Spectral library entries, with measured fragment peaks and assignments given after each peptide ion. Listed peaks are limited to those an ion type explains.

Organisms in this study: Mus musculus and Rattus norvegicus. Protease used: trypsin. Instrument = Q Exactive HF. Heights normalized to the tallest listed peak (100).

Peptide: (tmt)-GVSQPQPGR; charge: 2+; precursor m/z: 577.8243
158.091 13 y1-NH3+
175.118 25 y1+
216.096 16 int. SQ
226.117 22 int. QP
230.168 79 intact tag
287.190 49 b1+
312.164 100 y3-NH3+
329.192 16 y3+
358.263 15 a2+
386.258 20 b2+
455.277 16 b3-H2O+
473.288 21 b3+
601.344 81 b4+
826.457 43 b6+
Confidence: confident